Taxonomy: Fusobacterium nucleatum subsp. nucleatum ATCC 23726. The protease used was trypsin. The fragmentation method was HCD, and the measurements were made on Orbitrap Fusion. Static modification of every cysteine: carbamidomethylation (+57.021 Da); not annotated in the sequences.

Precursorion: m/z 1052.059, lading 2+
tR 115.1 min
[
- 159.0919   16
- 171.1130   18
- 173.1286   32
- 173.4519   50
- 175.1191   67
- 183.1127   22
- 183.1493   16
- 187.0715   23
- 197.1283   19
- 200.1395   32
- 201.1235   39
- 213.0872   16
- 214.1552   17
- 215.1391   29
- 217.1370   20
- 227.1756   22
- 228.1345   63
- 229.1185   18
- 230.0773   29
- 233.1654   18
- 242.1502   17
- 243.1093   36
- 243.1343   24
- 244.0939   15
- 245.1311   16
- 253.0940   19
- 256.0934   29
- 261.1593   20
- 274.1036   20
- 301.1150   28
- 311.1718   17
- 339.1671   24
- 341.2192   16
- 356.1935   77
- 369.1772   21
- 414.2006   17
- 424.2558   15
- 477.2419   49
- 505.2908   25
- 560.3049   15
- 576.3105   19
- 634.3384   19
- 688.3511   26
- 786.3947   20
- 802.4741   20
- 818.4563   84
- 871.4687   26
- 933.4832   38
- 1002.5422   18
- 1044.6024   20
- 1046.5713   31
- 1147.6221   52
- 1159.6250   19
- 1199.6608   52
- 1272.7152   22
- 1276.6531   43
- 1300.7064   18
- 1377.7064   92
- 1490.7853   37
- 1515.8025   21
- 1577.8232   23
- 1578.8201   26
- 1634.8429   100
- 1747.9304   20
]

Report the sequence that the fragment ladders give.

Precursor record: m/z 1052.059 | charge 2+ | neutral mass 2102.103 Da.

From the C-terminus, the y series, with water plus one proton (19.018) as its origin:
y1 175.1191: +156.1013 = R
y? 505.2908: +330.1717 = unidentified residues
y? 634.3384: +129.0476 = E
y? 818.4563: +184.1179 = a mass that would fit A + L/I
y? 933.4832: +115.0269 = D
y? 1046.5713: +113.0881 = L/I
y? 1147.6221: +101.0508 = T
y? 1276.6531: +129.0310 = E
y? 1377.7064: +101.0533 = T
y? 1490.7853: +113.0789 = L/I
y? 1577.8232: +87.0379 = S
y? 1634.8429: +57.0197 = G
y? 1747.9304: +113.0875 = L/I
Spacing between the final y ion and MH+: 355.18 = unidentified residues

Beginning at a proton (1.007), read the b ions from the N-terminus:
b2 228.1345: +227.1272 = a mass that would fit A + R, or L/I + N, or Q + V
b3 356.1935: +128.0590 = Q

Reading, N- to C-terminus: [227.1272 Da]QLGSLTETLD[184.1179 Da]E[330.1717 Da]R (unresolved stretches are given as masses). L is written for L/I.

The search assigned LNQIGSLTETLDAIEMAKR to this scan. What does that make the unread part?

Gap 227.1272 -> LN (227.127)
Gap 184.1179 -> AI (184.121)
Gap 330.1717 -> MAK (330.173)
The peptide's calculated mass is 2102.104 Da.

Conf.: 0.99
Identified fragments: {"int(IG)": 171.1130, "int(SL-28)": 173.1286, "y(1)": 175.1191, "int(SL-18)": 183.1127, "int(DA)": 187.0715, "int(LT-18)": 197.1283, "a(2)": 200.1395, "int(SL)": 201.1235, "int(QI-28)": 214.1552, "int(LT)": 215.1391, "b(2)": 228.1345, "int(LD)": 229.1185, "int(QI)": 242.1502, "int(NQ)": 243.1093, "int(IE)": 243.1343, "b(3)-17": 339.1671, "b(3)": 356.1935, "y(4)": 505.2908, "y(5)": 634.3384, "y(7)": 818.4563, "y(8)": 933.4832, "y(9)": 1046.5713, "y(10)": 1147.6221, "y(11)": 1276.6531, "y(12)": 1377.7064, "y(13)": 1490.7853, "y(14)": 1577.8232, "y(14) iso1": 1578.8201, "y(15)": 1634.8429, "y(16)": 1747.9304}